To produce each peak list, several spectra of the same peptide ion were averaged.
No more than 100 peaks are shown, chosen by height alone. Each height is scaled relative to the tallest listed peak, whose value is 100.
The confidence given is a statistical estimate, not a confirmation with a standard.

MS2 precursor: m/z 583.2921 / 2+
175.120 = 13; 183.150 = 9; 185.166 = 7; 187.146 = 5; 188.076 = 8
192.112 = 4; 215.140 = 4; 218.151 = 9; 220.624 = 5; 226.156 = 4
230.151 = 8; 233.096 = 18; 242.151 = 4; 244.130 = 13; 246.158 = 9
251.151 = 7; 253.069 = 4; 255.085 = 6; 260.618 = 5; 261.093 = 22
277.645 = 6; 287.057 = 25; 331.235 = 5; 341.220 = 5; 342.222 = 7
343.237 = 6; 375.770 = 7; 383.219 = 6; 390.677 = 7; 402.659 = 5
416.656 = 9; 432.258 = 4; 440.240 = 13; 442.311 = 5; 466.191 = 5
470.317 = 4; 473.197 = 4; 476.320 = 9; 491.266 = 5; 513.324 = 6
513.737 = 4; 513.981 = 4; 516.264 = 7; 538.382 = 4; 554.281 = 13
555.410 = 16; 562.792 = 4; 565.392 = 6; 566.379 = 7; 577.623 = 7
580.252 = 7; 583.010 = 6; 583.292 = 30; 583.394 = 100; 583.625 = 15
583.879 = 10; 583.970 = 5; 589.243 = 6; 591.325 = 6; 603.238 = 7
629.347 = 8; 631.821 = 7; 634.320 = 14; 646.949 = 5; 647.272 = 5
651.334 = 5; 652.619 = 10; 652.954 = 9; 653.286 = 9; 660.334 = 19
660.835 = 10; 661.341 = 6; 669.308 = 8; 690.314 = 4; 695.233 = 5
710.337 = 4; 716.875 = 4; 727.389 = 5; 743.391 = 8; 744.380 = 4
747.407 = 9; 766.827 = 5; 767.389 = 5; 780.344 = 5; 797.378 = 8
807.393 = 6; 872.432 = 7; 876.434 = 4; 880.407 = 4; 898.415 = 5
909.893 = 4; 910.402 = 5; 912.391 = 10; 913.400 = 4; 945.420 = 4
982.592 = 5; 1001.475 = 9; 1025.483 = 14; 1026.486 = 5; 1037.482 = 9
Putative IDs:
1) KTESEEMLAK | high, 90%
Mods: none | Chemical formula: C48H84N12O19S | Explained intensity: 9% | Source protein: Pyruvate kinase I (pykF, P0AD61) | Position in protein: 13-22 | Organism: Escherichia coli
Peak labels: 218.151 = y2 | 331.235 = y3 | 591.325 = y5 | 807.393 = y7 | 1037.482 = y9 | 230.151 = b2 | 1001.475 = b9-H2O | 583.292 = precursor²⁺

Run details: The material is from Escherichia coli. Fragmentation technique: HCD.